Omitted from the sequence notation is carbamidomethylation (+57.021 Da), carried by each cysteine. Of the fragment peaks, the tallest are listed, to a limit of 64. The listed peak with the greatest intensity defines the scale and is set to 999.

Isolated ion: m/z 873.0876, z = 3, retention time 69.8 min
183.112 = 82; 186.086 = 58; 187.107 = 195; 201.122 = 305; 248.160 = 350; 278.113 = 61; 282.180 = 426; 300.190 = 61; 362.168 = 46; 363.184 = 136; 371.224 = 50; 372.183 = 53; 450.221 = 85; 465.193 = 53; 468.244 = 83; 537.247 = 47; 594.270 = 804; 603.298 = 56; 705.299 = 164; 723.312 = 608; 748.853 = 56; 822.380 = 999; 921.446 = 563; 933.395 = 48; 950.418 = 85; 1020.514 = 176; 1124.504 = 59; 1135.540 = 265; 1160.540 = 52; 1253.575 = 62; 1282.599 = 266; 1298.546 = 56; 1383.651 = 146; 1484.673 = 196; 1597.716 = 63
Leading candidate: ISVANYDQNKTTFDVVVEGSSDTK (fairly confident, 90%)
Mods: none
Elemental formula: C112H177N29O43
Monoisotopic mass: 2616.2555 Da
Share of listed intensity explained: 89%
Observed mass: 2616.241 Da
Residues the ladder does not order: I1-S2, N5-T11, T23-K24
Fragment matches:
m/z 183.11: b2-H2O
m/z 186.09: int AN
m/z 187.11: int SV
m/z 201.12: b2
m/z 248.16: y2
m/z 278.11: int NY
m/z 282.18: b3-H2O
m/z 300.19: b3
m/z 362.17: int FDV
m/z 363.18: y3
m/z 371.22: b4
m/z 372.18: int SVAN
m/z 450.22: y4
m/z 465.19: int TTFD
m/z 468.24: b5-NH3
m/z 537.25: y5
m/z 594.27: y6
m/z 705.30: y7-H2O
m/z 723.31: y7
m/z 822.38: y8
m/z 921.45: y9
m/z 1020.51: y10
m/z 1135.54: y11
m/z 1282.60: y12
m/z 1383.65: y13

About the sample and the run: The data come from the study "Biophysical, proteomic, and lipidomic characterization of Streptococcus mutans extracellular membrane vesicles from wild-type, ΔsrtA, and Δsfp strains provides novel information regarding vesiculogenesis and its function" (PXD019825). Sample organism: Streptococcus mutans serotype C. Sample conditions: material: cytoplasmic membrane; medium: Terleckyj defined medium; genotype: srtA deletion. Enzymatic digestion was performed using trypsin. Data were collected on Q Exactive HF.